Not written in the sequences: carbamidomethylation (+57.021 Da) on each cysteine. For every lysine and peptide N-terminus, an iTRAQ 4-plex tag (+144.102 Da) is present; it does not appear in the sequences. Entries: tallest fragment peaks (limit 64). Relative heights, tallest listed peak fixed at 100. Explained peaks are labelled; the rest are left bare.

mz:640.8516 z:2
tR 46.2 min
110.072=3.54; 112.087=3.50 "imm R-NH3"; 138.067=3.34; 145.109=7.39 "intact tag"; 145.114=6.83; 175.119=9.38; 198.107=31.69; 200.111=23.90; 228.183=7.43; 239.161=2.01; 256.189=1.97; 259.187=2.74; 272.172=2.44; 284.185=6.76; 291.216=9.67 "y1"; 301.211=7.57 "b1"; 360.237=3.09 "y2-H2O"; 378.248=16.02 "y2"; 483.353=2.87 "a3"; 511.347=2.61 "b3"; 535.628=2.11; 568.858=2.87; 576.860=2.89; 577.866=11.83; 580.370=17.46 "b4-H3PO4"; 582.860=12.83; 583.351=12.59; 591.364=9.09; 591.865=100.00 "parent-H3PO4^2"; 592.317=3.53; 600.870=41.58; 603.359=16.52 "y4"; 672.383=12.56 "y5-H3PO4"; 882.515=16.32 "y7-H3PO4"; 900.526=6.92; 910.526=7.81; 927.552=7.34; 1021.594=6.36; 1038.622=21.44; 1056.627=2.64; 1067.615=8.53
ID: RPLS[Phospho]PQSK (prob. 99%)
Chemical formula: C47[13C]6H94N15[15N]2O17P | Cleavages seen: 5 of 7

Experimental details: Sample species: Mus musculus. Sample details: material: primary astrocytes; extract: singly phosphorylated peptides; fraction: 2. Digested with trypsin. Instrument for these spectra: Q Exactive.